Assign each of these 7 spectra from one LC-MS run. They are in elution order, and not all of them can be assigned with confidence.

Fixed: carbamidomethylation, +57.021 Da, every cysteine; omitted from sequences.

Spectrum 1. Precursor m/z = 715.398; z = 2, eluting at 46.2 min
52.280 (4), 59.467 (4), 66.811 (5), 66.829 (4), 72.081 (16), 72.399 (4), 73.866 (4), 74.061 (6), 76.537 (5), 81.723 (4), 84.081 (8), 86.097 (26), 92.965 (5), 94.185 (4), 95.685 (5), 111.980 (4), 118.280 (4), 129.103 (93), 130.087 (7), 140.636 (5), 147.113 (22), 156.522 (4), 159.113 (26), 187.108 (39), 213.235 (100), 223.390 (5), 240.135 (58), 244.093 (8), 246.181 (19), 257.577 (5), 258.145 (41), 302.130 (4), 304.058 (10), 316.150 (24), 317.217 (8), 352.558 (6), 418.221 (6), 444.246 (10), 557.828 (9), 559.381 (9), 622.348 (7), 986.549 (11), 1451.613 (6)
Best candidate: SVEKPASGDLSIVK
Reliability: very likely
Peaks accounted for:
  147.113 y1
  246.181 y2
  559.381 y5
  986.549 y10
  557.828 y11++
  622.348 y12++
  187.108 b2
  316.150 b3
  444.246 b4
  129.103 y1-H2O
  130.087 y1-NH3
  159.113 a2
  72.081 imm V
  84.081 imm K-NH3
  86.097 imm L/I

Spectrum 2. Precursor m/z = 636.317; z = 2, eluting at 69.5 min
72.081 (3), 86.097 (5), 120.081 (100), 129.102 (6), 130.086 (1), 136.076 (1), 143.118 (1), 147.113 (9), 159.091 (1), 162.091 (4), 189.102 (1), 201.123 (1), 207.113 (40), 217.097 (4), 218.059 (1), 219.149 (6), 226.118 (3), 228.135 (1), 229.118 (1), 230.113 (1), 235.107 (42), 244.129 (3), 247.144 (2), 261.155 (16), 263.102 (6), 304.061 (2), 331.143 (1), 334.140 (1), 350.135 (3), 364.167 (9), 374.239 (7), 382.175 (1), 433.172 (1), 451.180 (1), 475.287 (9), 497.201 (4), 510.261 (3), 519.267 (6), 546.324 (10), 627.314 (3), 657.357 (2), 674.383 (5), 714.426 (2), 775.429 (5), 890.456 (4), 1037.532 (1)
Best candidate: FSFDTQATINK
Reliability: near certain
Peaks accounted for:
  147.113 y1
  261.155 y2
  374.239 y3
  475.287 y4
  546.324 y5
  674.383 y6
  775.429 y7
  890.456 y8
  1037.532 y9
  519.267 y9++
  235.107 b2
  382.175 b3
  497.201 b4
  129.102 y1-H2O
  130.086 y1-NH3
  244.129 y2-NH3
  657.357 y6-NH3
  510.261 y9-H2O++
  217.097 b2-H2O
  364.167 b3-H2O
  207.113 a2
  627.314 parent-H2O++
  228.135 IN internal
  230.113 TQ internal
  263.102 FD internal
  350.135 SFD internal
  451.180 SFDT internal
  86.097 imm L/I
  120.081 imm F

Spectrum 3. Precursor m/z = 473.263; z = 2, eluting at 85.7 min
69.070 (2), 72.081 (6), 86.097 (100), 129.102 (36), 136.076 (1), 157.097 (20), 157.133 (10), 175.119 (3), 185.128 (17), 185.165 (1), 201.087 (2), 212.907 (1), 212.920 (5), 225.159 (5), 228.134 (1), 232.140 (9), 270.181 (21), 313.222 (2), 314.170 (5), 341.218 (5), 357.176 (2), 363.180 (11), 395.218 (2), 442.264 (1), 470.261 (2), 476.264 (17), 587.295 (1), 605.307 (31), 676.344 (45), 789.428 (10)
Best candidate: GVIAELMGR
Reliability: near certain
Peaks accounted for:
  175.119 y1
  232.140 y2
  363.180 y3
  476.264 y4
  605.307 y5
  676.344 y6
  789.428 y7
  395.218 y7++
  157.097 b2
  270.181 b3
  341.218 b4
  470.261 b5
  587.295 y5-H2O
  129.102 a2
  313.222 a4
  442.264 a5
  157.133 IA-CO internal
  185.128 IA internal
  201.087 AE internal
  314.170 IAE internal
  72.081 imm V
  86.097 imm L/I

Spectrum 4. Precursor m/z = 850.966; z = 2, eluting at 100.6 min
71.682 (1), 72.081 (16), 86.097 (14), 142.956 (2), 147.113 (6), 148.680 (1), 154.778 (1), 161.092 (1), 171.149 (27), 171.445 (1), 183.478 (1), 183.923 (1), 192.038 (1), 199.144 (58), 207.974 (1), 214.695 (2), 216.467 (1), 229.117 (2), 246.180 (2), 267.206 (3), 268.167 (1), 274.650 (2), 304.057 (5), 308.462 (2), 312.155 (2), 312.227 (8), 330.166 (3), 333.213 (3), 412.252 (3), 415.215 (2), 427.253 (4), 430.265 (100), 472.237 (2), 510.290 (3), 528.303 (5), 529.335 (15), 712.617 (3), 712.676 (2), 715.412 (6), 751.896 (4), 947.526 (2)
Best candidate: VVLDTGSSNLWVPSVK
Reliability: near certain
Peaks accounted for:
  147.113 y1
  246.180 y2
  333.213 y3
  430.265 y4
  529.335 y5
  715.412 y6
  751.896 y14++
  199.144 b2
  312.227 b3
  427.253 b4
  528.303 b5
  412.252 y4-H2O
  510.290 b5-H2O
  171.149 a2
  229.117 LD internal
  312.155 LDT-H2O internal
  330.166 LDT internal
  72.081 imm V
  86.097 imm L/I

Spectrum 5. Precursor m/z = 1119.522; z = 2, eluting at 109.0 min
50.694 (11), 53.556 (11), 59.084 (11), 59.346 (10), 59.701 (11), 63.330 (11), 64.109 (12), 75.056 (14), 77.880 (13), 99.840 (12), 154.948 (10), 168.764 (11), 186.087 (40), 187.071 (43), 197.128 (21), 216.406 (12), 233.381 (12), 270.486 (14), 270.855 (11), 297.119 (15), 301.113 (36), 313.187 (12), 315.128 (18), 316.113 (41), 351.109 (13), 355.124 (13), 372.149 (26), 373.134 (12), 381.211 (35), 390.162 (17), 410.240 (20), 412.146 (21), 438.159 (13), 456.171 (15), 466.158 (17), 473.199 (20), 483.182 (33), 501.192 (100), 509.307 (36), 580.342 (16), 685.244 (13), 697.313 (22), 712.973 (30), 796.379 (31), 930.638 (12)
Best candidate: GQDAEPVVNVAPDWESYSFK
Reliability: very likely
Peaks accounted for:
  381.211 y3
  186.087 b2
  301.113 b3
  372.149 b4
  501.192 b5
  697.313 b7
  796.379 b8
  355.124 b4-NH3
  483.182 b5-H2O
  473.199 a5
  313.187 VVN internal
  315.128 QDA internal
  316.113 DAE internal
  410.240 PVVN internal
  509.307 PVVNV internal
  580.342 PVVNVA internal

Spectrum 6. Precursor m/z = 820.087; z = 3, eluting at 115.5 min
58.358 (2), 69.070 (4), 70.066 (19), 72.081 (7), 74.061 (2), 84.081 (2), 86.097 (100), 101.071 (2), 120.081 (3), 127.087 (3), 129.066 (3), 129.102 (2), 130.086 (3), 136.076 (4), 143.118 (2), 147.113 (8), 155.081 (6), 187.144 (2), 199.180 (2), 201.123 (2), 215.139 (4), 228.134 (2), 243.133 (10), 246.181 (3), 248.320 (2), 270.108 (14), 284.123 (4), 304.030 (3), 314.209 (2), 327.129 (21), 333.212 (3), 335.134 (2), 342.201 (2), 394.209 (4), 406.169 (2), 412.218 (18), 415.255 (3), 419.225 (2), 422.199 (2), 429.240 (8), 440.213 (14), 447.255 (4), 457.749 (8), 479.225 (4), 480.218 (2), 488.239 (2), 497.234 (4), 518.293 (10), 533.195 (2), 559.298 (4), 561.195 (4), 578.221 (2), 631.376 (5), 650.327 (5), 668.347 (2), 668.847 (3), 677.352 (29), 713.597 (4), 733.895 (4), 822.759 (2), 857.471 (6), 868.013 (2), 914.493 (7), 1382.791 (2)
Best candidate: GADGNYTVTLIPGDGIGPEIANSVK
Reliability: near certain
Peaks accounted for:
  147.113 y1
  74.061 y1++
  246.181 y2
  333.212 y3
  447.255 y4
  518.293 y5
  631.376 y6
  857.471 y8
  429.240 y8++
  914.493 y9
  457.749 y9++
  677.352 y14++
  733.895 y15++
  129.066 b2
  578.221 b6
  129.102 y1-H2O
  130.086 y1-NH3
  668.347 y14-H2O++
  561.195 b6-NH3
  101.071 a2
  127.087 PG-CO internal
  155.081 PG internal
  187.144 TL-CO internal
  201.123 TV internal
  215.139 TL internal
  228.134 GIG internal
  243.133 EI internal
  270.108 PGD internal
  284.123 GPE internal
  314.209 VTL internal
  327.129 PGDG internal
  335.134 GNY internal
  415.255 TVTL internal
  440.213 PGDGI internal
  497.234 PGDGIG internal
  70.066 imm P
  72.081 imm V
  84.081 imm K-NH3
  86.097 imm L/I
  136.076 imm Y
  668.847 y14-H2O++ iso1

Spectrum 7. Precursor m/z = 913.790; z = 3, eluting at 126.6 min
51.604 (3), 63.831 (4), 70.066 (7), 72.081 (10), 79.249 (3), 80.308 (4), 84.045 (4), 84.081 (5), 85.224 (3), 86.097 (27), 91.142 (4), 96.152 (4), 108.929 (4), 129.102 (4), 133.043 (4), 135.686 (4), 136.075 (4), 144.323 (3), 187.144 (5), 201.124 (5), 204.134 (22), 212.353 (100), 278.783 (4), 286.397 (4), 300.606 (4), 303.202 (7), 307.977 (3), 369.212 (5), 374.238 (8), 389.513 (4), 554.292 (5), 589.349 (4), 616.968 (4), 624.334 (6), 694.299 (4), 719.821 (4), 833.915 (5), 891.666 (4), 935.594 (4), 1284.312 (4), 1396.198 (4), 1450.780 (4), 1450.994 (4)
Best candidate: ISSVNALSAICEATGANIDEVSYAVGK
Reliability: toss-up
Peaks accounted for:
  204.134 y2
  303.202 y3
  374.238 y4
  624.334 y6
  201.124 b2
  129.102 y1-H2O
  369.212 b4-H2O
  554.292 b6-H2O
  72.081 imm V
  84.045 imm E-H2O
  84.081 imm K-NH3
  86.097 imm L/I
  133.043 imm C(cam)
  136.075 imm Y

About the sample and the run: The sample analysed here came from Cryptococcus neoformans VNI. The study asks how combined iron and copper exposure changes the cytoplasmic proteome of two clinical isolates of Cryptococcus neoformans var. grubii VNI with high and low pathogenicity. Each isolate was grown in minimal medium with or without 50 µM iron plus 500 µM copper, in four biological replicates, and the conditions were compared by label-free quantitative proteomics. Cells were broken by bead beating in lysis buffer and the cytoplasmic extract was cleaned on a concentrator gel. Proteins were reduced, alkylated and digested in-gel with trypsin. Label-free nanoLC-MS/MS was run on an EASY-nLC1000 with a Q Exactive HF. Sample details: strain: clinical isolate 2807 (VNI); material: cytoplasmic protein extract of yeast cells; medium: minimal medium. Peptides were produced with trypsin as the protease. Recorded on Q Exactive HF.